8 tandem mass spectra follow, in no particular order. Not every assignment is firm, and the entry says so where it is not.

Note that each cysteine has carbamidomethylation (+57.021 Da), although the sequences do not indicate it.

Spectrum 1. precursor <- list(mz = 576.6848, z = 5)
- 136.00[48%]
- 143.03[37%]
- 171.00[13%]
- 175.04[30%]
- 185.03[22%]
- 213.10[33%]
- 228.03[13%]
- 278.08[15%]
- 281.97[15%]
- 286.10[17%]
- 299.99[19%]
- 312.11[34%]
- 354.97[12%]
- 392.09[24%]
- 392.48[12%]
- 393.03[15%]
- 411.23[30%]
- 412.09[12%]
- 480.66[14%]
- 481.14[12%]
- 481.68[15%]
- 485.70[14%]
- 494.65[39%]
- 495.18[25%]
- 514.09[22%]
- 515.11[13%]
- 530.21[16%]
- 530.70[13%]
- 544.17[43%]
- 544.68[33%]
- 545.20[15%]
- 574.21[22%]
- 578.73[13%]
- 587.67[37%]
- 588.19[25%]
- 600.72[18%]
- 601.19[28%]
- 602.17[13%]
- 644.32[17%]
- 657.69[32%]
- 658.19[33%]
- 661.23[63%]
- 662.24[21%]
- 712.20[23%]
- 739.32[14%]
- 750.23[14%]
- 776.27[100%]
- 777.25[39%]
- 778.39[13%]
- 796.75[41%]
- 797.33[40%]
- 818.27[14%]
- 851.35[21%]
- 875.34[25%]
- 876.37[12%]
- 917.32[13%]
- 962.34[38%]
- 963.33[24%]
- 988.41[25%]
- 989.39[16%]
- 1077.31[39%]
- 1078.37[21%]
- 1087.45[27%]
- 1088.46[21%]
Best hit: GLDVDHLTHVINYDLPDSVDSYVHR
ID confidence: confident
Peak annotations: 136.00: immonium Y | 143.03: a2 | 171.00: b2 | 175.04: y1 | 286.10: b3 | 312.11: y2 | 411.23: y3 | 481.68: y8(2+) | 494.65: b9(2+) | 544.17: b10(2+) | 574.21: y4 | 587.67: y10(2+) | 600.72: b11(2+) | 644.32: y11(2+) or y5-NH3 | 658.19: b12(2+) | 661.23: y5 | 662.24: y5 M+1 | 739.32: b13(2+) | 750.23: b7 | 776.27: y6 | 777.25: y6 M+1 | 796.75: b14(2+) | 851.35: b8 | 875.34: y7 | 876.37: y7 M+1 | 962.34: y8 | 963.33: y8 M+1 | 988.41: b9 | 989.39: b9 M+1 | 1077.31: y9 | 1078.37: y9 M+1 | 1087.45: b10 | 1088.46: b10 M+1

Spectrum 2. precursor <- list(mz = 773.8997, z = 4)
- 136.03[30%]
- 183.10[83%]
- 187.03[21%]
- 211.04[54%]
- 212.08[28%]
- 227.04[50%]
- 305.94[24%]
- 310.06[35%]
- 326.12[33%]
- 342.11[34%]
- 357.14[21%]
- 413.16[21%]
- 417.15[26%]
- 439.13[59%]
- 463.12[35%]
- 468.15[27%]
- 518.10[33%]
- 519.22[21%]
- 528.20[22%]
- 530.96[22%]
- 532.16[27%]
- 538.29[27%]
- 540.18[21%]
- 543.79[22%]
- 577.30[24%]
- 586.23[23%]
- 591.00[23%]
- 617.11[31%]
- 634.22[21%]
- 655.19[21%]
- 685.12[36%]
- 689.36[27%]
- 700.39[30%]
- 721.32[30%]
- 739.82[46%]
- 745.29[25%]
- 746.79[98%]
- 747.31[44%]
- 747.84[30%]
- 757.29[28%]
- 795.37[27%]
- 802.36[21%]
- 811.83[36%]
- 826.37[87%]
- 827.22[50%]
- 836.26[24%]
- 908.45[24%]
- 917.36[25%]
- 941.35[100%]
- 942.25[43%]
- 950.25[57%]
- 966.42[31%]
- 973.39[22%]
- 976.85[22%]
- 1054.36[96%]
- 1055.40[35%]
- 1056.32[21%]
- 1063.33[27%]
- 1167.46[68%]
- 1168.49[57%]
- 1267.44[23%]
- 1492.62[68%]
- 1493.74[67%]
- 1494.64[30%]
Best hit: YAALCQEGGLVPIVEPEVLIDGNHTLER
ID confidence: confident
Peak annotations: 136.03: immonium Y | 305.94: b3 | 417.15: y3 | 518.10: y4 | 532.16: b10(2+) | 634.22: y11(2+) | 655.19: y5 | 746.79: y13(2+) | 802.36: y14-H2O(2+) | 811.83: y14(2+) | 826.37: y7 | 827.22: y7 M+1 | 836.26: b7 | 908.45: y16-H2O(2+) | 917.36: y16(2+) | 941.35: y8 | 942.25: y8 M+1 | 950.25: b9 | 966.42: y17(2+) | 1054.36: y9 | 1055.40: y9 M+1 | 1063.33: b10 | 1167.46: y10 | 1168.49: y10 M+1 | 1492.62: y13 | 1493.74: y13 M+1

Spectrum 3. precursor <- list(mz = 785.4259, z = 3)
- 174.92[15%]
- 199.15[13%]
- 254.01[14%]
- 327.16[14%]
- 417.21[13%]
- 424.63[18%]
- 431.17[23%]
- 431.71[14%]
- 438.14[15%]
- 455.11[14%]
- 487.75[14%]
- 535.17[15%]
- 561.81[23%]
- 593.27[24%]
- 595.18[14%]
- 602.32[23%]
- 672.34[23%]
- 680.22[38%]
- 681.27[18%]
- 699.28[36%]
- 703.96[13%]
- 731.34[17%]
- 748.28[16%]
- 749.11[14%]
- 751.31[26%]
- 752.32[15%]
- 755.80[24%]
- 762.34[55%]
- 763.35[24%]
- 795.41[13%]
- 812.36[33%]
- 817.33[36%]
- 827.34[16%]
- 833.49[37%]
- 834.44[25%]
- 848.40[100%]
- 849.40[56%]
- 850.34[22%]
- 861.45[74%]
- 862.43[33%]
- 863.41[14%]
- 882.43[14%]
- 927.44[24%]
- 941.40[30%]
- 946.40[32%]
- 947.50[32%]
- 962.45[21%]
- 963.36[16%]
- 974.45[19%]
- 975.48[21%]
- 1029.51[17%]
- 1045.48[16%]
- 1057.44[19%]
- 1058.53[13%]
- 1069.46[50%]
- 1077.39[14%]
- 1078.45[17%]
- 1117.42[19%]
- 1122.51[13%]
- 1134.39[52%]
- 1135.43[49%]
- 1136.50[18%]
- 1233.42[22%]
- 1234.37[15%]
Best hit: IGRPPGLAVLM[Oxidation]VGDNPASGVYVR
ID confidence: confident
Peak annotations: 174.92: y1 | 327.16: b3 | 424.63: y8(2+) | 431.17: b9(2+) | 487.75: b10(2+) | 561.81: b11(2+) | 593.27: y5 | 680.22: y6 | 681.27: y6 M+1 | 751.31: y7 | 752.32: y7 M+1 | 762.34: b8 | 763.35: b8 M+1 | 833.49: a9 | 848.40: y8 | 849.40: y8 M+1 | 861.45: b9 | 862.43: b9 M+1 | 962.45: y9 | 963.36: y9 M+1 | 974.45: b10 | 1077.39: y10 | 1117.42: y11-NH3 | 1134.39: y11 | 1233.42: y12 | 1234.37: y12 M+1

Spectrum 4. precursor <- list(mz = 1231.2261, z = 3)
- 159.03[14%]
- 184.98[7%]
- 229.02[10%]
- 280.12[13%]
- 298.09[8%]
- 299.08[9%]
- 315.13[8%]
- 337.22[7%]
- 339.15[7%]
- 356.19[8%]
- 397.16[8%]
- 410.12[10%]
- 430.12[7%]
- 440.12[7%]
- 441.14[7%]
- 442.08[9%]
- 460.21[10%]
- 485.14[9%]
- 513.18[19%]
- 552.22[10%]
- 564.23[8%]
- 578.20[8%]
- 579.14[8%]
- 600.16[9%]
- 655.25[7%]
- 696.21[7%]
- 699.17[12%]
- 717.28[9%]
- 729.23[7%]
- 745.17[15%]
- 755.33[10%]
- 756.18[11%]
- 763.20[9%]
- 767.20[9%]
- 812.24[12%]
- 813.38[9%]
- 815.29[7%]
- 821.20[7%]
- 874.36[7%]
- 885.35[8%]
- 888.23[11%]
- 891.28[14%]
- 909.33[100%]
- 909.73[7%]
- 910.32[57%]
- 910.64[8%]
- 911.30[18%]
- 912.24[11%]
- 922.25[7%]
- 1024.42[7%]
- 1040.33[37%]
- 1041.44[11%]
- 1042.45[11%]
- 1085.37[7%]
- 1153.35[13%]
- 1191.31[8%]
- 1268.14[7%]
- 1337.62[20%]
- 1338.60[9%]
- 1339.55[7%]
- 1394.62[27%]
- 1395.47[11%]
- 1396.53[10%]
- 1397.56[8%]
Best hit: DLESTGLGFM[Oxidation]GMGVSGGEEGALWGPSLMPGGTEASYK
ID confidence: possible
Competing matches: DLESTGLGFMGM[Oxidation]GVSGGEEGALWGPSLMPGGTEASYK [possible]
Positional isomers that this scan does not fully resolve.
Peak annotations for the leading candidate: 159.03: immonium W | 229.02: b2 | 299.08: y5(2+) | 397.16: y3 | 579.14: y5-H2O | 755.33: y7 | 812.24: y8 | 891.28: y9-H2O | 909.33: y9 | 1040.33: y10 | 1041.44: y10 M+1 | 1153.35: y11 | 1337.62: y13 | 1338.60: y13 M+1 | 1394.62: y14 | 1395.47: y14 M+1

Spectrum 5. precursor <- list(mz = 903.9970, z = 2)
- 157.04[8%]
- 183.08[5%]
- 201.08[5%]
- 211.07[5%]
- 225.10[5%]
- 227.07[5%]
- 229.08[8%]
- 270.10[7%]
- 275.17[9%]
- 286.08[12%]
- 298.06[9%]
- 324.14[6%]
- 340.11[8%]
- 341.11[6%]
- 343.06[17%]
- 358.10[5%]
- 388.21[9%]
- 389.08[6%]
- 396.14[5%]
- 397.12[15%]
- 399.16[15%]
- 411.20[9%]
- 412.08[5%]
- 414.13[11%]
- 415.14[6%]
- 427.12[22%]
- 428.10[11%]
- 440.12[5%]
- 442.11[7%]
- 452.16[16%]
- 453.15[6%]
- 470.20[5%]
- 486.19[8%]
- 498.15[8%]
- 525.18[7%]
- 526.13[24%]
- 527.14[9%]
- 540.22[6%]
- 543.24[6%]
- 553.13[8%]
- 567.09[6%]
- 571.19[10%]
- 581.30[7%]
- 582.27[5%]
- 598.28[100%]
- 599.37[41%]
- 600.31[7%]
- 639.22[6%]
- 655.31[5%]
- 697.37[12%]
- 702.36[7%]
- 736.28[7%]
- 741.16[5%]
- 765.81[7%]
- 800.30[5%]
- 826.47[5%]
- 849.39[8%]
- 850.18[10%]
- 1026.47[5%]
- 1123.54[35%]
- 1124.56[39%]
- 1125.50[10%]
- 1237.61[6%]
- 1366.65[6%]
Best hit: GDLGVELPAEEVPLLQK
ID confidence: confident
Peak annotations: 275.17: y2 | 286.08: b3 | 343.06: b4 | 388.21: y3 | 414.13: a5 | 442.11: b5 | 543.24: a6 | 553.13: b6-H2O | 571.19: b6 | 581.30: y5-NH3 | 598.28: y5 | 599.37: y5 M+1 | 697.37: y6 | 826.47: y7 | 1026.47: y9 | 1123.54: y10

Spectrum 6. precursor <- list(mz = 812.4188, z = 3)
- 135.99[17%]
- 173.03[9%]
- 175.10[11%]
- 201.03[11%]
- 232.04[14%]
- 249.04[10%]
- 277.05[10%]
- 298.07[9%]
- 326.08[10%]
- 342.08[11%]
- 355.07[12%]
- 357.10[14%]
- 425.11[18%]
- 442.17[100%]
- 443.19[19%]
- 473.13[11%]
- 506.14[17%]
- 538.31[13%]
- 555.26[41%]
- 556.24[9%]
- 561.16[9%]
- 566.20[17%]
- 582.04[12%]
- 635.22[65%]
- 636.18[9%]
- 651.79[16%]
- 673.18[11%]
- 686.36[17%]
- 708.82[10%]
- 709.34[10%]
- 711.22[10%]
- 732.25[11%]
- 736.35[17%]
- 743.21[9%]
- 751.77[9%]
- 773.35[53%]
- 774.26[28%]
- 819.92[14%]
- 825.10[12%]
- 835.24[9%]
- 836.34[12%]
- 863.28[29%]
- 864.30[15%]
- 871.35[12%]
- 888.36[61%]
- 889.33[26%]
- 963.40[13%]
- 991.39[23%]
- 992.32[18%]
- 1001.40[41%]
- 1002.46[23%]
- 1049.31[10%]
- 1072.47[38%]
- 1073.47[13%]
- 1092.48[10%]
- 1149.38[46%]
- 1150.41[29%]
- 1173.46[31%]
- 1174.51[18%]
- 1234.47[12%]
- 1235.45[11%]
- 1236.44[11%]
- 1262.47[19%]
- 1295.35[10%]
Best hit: RSVYEPMQTGITAIDSMIPIGR
ID confidence: confident
Peak annotations: 135.99: immonium Y | 173.03: y3(2+) | 175.10: y1 | 232.04: y2 | 326.08: b3-NH3 | 425.11: y4-NH3 | 442.17: y4 | 443.19: y4 M+1 | 506.14: b4 | 555.26: y5 | 556.24: y5 M+1 | 635.22: b5 | 636.18: b5 M+1 | 673.18: b12-H2O(2+) | 686.36: y6 | 708.82: b13-H2O(2+) | 732.25: b6 | 773.35: y7 | 863.28: b7 | 864.30: b7 M+1 | 871.35: y8-NH3 | 888.36: y8 | 889.33: y8 M+1 | 963.40: a8 | 991.39: b8 | 992.32: b8 M+1 | 1001.40: y9 | 1002.46: y9 M+1 | 1072.47: y10 | 1073.47: y10 M+1 | 1092.48: b9 | 1149.38: b10 | 1150.41: b10 M+1 | 1173.46: y11 | 1174.51: y11 M+1 | 1262.47: b11

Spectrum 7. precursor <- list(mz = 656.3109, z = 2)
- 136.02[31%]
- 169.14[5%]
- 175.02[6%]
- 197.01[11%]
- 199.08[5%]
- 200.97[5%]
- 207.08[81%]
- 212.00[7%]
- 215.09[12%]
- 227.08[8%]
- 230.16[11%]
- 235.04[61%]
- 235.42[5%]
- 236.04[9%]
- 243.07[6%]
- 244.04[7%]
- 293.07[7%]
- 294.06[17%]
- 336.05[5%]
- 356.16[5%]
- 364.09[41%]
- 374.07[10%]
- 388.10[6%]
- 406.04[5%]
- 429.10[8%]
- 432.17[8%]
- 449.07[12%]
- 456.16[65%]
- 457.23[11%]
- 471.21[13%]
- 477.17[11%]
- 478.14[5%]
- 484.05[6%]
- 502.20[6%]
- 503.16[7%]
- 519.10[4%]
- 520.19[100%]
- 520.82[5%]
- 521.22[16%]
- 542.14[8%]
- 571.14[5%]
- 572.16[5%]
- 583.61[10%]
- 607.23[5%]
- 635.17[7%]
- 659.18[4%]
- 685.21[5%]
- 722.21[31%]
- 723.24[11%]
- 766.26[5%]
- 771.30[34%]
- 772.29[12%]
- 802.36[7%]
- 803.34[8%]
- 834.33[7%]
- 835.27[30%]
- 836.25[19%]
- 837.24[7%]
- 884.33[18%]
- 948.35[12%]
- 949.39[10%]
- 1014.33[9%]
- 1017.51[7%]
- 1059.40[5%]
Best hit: AYEILSDPEM[Oxidation]K
ID confidence: confident
Peak annotations: 136.02: immonium Y | 207.08: a2 | 235.04: b2 | 294.06: y2 | 336.05: a3 | 364.09: b3 | 406.04: y3-NH3 | 449.07: a4 | 477.17: b4 | 502.20: y4-H2O | 503.16: y4-NH3 | 520.19: y4 | 635.17: y5 | 659.18: b6-H2O | 722.21: y6 | 723.24: y6 M+1 | 835.27: y7 | 836.25: y7 M+1 | 948.35: y8 | 1059.40: y9-H2O

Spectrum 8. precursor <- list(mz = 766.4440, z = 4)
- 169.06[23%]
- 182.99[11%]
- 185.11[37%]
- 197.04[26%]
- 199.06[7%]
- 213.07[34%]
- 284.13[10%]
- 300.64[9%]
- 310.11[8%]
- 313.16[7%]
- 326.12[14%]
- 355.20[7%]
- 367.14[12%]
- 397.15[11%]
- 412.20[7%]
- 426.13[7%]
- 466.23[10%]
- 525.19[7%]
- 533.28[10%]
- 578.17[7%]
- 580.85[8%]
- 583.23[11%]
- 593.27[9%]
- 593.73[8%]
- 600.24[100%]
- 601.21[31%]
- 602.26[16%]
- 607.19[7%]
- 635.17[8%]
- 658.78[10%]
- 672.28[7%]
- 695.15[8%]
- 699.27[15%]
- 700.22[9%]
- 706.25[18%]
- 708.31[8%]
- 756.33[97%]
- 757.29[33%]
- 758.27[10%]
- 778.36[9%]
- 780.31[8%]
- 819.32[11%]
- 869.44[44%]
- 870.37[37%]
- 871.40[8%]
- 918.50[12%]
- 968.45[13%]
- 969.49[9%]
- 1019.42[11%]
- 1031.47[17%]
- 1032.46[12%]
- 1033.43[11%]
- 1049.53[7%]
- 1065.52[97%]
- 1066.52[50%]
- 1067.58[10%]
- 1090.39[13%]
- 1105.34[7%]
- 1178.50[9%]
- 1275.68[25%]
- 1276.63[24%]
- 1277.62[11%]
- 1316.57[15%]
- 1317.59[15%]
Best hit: VIIAGAGGAAHLPGMVASLTPLPVIGVPVQTR
ID confidence: confident
Peak annotations: 185.11: a2 | 199.06: b4(2+) | 213.07: b2 | 300.64: y5(2+) | 326.12: b3 | 397.15: b4 | 525.19: b6 | 533.28: y10(2+) | 583.23: y5-NH3 | 593.27: b14(2+) | 600.24: y5 | 601.21: y5 M+1 | 658.78: b15(2+) | 699.27: y6 | 700.22: y6 M+1 | 708.31: b16(2+) | 756.33: y7 | 757.29: y7 M+1 | 778.36: b18-H2O(2+) | 869.44: y8 | 918.50: b11 | 968.45: y9 | 969.49: y9 M+1 | 1031.47: b12 | 1032.46: b12 M+1 | 1065.52: y10 | 1066.52: y10 M+1 | 1178.50: y11 | 1275.68: y12 | 1276.63: y12 M+1 | 1316.57: b15 | 1317.59: b15 M+1

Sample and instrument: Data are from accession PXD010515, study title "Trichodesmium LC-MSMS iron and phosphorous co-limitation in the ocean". In terms of species, the sample is from Trichodesmium erythraeum IMS101. Protease: trypsin. Spectra from Orbitrap Fusion. Low-resolution MS/MS; allow 0.5 m/z on fragment masses.